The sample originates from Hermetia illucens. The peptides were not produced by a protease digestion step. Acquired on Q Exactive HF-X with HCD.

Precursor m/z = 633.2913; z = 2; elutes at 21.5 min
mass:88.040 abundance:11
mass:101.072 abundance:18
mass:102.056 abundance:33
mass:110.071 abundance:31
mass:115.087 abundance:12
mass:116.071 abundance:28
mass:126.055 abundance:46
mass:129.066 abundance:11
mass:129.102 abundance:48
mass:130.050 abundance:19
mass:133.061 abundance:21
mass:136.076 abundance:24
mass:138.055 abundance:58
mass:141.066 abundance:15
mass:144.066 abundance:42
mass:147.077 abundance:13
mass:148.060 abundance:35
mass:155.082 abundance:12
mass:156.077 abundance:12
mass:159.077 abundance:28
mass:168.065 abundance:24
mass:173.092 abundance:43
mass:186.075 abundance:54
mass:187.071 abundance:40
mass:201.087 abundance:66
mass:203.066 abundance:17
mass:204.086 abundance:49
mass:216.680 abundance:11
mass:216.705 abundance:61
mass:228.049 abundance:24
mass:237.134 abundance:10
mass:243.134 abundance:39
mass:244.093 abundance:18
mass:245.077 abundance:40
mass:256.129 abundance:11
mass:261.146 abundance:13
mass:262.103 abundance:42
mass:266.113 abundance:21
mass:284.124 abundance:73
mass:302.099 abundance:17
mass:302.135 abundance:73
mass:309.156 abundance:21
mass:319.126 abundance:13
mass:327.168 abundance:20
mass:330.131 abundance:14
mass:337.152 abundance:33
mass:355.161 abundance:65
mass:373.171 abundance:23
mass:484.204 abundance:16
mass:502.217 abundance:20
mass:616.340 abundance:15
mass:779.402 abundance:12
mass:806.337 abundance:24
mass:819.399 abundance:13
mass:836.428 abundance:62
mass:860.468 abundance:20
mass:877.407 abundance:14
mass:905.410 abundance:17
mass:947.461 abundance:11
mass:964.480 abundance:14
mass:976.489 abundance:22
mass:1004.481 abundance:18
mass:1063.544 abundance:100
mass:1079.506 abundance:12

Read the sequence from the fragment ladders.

The precursor's neutral mass is 1264.568 Da, given m/z 633.2913 and charge 2+.

y ions, from the C-terminus, starting at water plus a proton (19.018):
y1 148.060: +129.042 = E
y2 262.103: +114.043 = N
y ion 616.340: +354.237 = an open gap
y ion 779.402: +163.062 = Y
y ion 836.428: +57.026 = G
y ion 964.480: +128.052 = Q
y ion 1079.506: +115.026 = D
Between the last y ion and the whole peptide (MH+): 186.07 = a gap consistent with W, or A + D, or E + G

Reading from the N-terminal end, the b series starts at a proton (1.007):
b ion 187.071: +186.064 = a gap consistent with W, or A + D, or E + G
b ion 302.099: +115.028 = D
b ion 806.337: +504.238 = an open gap
b ion 905.410: +99.073 = V
b ion 1004.481: +99.071 = V
Subtracting water and the last b ion from MH+: 243.08 = a gap consistent with D + Q, or E + N, or G + W

Between the cleavages of b 806.337 and y 616.340, by the precursor mass: 156.09 = R

Putting the steps together: {186.064}DQGYRVVNE. This is not a full sequence.

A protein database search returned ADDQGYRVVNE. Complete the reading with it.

AD accounts for the 186.064 gap (calc. 186.064).
Peptide mass: 1264.568 Da (calculated).

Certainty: very strong
Peaks accounted for: 148.060 is y1 | 262.103 is y2 | 616.340 is y5 | 779.402 is y6 | 836.428 is y7 | 964.480 is y8 | 1079.506 is y9 | 187.071 is b2 | 302.099 is b3 | 806.337 is b7 | 905.410 is b8 | 1004.481 is b9 | 130.050 is y1-H2O | 244.093 is y2-H2O | 245.077 is y2-NH3 | 819.399 is y7-NH3 | 947.461 is y8-NH3 | 159.077 is a2 | 976.489 is a9 | 88.040 is Imm-D | 101.072 is Imm-Q | 102.056 is Imm-E | 136.076 is Imm-Y